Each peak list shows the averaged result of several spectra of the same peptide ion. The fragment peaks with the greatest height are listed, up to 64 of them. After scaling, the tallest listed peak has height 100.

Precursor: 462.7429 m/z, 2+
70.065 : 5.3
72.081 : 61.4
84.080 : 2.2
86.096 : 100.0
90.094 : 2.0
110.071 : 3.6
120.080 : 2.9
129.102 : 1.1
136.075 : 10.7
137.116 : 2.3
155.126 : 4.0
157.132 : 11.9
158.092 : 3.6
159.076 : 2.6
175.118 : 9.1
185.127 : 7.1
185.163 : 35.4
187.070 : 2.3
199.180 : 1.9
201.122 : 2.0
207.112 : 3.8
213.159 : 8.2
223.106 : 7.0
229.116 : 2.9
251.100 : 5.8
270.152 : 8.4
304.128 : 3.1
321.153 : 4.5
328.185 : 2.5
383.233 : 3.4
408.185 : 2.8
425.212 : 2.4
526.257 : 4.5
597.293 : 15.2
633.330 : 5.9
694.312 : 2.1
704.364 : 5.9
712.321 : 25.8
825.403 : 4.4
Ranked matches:
1) VLDATSYR (99%)
PTMs: none | Intensity explained: 81% | Order not fixed by the main ion series: S6-Y7
Assigned peaks:
72.08: immonium V
86.10: immonium L/I
136.08: immonium Y
158.09: y1-NH3
159.08: internal DA-CO
175.12: y1
185.16: a2
187.07: internal DA
201.12: internal LD-CO
213.16: b2
223.11: internal SY-CO
229.12: internal LD
251.10: internal SY
321.15: y2-NH3
328.19: b3
408.19: y3-NH3
425.21: y3
526.26: y4
597.29: y5
694.31: y6-H2O
712.32: y6
825.40: y7

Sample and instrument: Organism: Mus musculus. Fragmentation mode: HCD.